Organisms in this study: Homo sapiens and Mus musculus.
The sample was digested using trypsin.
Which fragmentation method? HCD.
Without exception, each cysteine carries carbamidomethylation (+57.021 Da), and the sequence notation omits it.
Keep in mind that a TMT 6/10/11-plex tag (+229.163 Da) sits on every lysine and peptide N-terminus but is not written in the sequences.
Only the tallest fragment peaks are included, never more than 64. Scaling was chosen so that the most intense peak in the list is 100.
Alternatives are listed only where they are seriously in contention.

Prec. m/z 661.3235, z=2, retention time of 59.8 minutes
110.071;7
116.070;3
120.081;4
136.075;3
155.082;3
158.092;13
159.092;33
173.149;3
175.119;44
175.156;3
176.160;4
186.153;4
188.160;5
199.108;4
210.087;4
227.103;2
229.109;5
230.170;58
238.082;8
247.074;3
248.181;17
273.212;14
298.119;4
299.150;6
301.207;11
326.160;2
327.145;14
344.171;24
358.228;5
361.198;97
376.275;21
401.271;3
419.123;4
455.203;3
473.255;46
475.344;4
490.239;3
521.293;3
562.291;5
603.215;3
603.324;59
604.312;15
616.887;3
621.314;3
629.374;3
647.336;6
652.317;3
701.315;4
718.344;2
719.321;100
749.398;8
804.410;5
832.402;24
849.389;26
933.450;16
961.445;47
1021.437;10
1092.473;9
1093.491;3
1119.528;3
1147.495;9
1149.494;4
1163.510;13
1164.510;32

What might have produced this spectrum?
1) AGDMDLEWR, 0.99

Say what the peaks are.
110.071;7 unassigned
116.070;3 unassigned
120.081;4 unassigned
136.075;3 unassigned
155.082;3 unassigned
158.092;13 y1-NH3
159.092;33 imm. W
173.149;3 unassigned
175.119;44 y1
175.156;3 unassigned
176.160;4 unassigned
186.153;4 unassigned
188.160;5 unassigned
199.108;4 unassigned
210.087;4 unassigned
227.103;2 unassigned
229.109;5 unassigned
230.170;58 tag ion
238.082;8 unassigned
247.074;3 int DM
248.181;17 unassigned
273.212;14 a1
298.119;4 unassigned
299.150;6 unassigned
301.207;11 b1
326.160;2 unassigned
327.145;14 unassigned
344.171;24 y2-NH3
358.228;5 b2
361.198;97 y2
376.275;21 unassigned
401.271;3 unassigned
419.123;4 int GDMD
455.203;3 unassigned
473.255;46 b3
475.344;4 unassigned
490.239;3 y3
521.293;3 unassigned
562.291;5 unassigned
603.215;3 unassigned
603.324;59 y4
604.312;15 unassigned
616.887;3 unassigned
621.314;3 unassigned
629.374;3 unassigned
647.336;6 unassigned
652.317;3 precursor-H2O 2+
701.315;4 b5-H2O
718.344;2 y5
719.321;100 b5
749.398;8 unassigned
804.410;5 a6
832.402;24 b6
849.389;26 y6
933.450;16 a7
961.445;47 b7
1021.437;10 y8
1092.473;9 unassigned
1093.491;3 unassigned
1119.528;3 unassigned
1147.495;9 unassigned
1149.494;4 unassigned
1163.510;13 unassigned
1164.510;32 unassigned

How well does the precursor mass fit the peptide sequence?
m/z (calc) = 661.3240; error = -0.8 ppm.

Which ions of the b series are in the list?
b1, b2, b3, b5, b6 and b7.

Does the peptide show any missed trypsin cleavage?
None were missed.